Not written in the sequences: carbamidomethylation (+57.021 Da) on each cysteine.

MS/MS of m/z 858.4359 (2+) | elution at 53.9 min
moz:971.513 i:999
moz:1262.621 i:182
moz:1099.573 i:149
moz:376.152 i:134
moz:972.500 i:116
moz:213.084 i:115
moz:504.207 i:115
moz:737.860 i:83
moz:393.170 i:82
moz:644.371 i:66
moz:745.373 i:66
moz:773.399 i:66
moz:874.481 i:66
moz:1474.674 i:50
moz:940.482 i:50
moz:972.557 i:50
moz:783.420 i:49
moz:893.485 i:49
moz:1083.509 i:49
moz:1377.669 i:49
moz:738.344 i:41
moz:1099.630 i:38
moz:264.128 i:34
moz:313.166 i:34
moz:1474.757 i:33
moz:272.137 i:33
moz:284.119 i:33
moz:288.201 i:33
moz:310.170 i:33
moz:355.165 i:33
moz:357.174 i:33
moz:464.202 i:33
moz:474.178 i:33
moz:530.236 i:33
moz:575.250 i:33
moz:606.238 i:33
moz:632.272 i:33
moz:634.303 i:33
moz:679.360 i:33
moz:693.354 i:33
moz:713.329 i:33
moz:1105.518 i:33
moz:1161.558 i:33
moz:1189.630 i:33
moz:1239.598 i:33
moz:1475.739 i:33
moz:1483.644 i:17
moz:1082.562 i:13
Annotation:
971.51,y8
1099.57,y9
376.15,int. PDY
504.21,int. PDYQ
737.86,y12(2+)
644.37,y5
1377.67,y11
288.20,y2
357.17,int. QDI
474.18,int. TEQD
What it could be:
1. IGAPDYQPTEQDILR (very high, 99%)
PTMs: none; Monoisotopic mass: 1714.8526 Da; Matched intensity: 49%; Cleavages seen: 6 of 14; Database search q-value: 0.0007; Observed mass: 1714.857 Da; Order not fixed by the main ion series: I1-A3, D5-Y6, P8-E10, Q11-I13, L14-R15

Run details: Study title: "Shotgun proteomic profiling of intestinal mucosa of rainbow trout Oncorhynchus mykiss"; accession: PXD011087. Sample species: Oncorhynchus mykiss. Sample details: material: posterior intestinal mucosa; treatment: Yersinia ruckeri biotype 1 (CSF007-82) bath exposure; time: 3 days post exposure; extract: FASP tryptic digest. The peptides result from digestion with trypsin. For these measurements the instrument was TripleTOF 5600.